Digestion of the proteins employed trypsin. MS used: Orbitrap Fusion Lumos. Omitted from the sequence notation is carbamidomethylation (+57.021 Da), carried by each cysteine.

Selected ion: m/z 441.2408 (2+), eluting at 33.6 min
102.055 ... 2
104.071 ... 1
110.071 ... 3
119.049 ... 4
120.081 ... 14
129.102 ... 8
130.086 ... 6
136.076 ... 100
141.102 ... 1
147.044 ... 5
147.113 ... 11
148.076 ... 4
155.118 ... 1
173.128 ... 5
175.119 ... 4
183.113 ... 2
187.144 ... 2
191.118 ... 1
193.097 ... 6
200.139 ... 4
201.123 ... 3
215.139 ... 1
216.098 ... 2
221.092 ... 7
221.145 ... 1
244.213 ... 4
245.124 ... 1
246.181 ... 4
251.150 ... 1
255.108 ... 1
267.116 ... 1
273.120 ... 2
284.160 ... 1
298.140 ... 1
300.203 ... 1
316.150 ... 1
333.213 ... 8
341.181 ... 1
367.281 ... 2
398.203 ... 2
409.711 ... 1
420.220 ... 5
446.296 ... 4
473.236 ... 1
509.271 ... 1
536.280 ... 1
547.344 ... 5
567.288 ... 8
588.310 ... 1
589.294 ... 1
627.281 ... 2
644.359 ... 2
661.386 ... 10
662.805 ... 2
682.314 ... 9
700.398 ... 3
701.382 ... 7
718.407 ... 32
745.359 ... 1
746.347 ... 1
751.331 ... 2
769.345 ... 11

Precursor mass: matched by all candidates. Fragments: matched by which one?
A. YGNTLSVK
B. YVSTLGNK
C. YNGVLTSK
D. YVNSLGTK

Answer A: YGNTLSVK.

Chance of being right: 99%
Fragment assignments: 129.10 y(1)-H2O; 130.09 y(1)-NH3; 136.08 Imm-Y; 147.11 y(1); 173.13 internal LS-CO; 183.11 internal LS-H2O; 193.10 a(2); 201.12 internal LS; 215.14 y(4)-NH3(2+); 216.10 internal NT; 221.09 b(2); 246.18 y(2); 255.11 internal GNT-H2O; 273.12 internal GNT; 333.21 y(3); 446.30 y(4); 547.34 y(5); 644.36 y(6)-NH3; 661.39 y(6); 700.40 y(7)-H2O; 701.38 y(7)-NH3; 718.41 y(7)